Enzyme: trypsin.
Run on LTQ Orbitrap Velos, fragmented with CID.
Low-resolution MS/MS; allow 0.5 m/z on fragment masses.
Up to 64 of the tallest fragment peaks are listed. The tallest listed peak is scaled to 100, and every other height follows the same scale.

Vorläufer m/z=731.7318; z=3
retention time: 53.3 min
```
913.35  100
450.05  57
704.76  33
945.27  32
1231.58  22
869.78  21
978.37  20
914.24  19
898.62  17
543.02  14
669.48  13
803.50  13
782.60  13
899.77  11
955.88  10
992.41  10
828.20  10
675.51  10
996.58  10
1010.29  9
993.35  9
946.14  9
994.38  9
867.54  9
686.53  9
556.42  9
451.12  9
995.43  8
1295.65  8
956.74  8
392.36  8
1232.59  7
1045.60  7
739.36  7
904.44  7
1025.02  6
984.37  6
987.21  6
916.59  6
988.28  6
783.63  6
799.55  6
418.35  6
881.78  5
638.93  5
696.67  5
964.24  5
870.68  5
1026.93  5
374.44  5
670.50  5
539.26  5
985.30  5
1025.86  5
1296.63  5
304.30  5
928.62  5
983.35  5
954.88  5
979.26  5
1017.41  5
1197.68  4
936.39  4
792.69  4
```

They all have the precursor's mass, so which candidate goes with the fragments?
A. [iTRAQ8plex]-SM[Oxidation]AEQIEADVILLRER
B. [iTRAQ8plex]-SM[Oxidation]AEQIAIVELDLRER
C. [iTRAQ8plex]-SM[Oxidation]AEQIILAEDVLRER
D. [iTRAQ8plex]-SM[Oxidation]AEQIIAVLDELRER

Candidate A. Ion matches (b and y): 15 for A, 9 for B, 11 for C and 9 for D.

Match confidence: 99%
Peak assignments: y2 +ER 304.30, y5 +LLR 686.53, y6 +I 799.55, y7 +V 898.62, y7++ 450.05, y9++ +AD 543.02, y13++ 792.69, y14++ +A 828.20, b1 +[iTRAQ8plex]-S 392.36, b2 +M[Oxidation] 539.26, b4 +AE 739.36, b9 1295.65, b14++ 945.27, b15++ +E 1010.29, y4-NH3 556.42, y5-NH3 669.48, y6-NH3 782.60, y8-NH3 996.58, b5 or b13++ 867.54, y5-NH3 isotope 670.50, y6-NH3 isotope 783.63, y7 isotope 899.77, b9 isotope 1296.63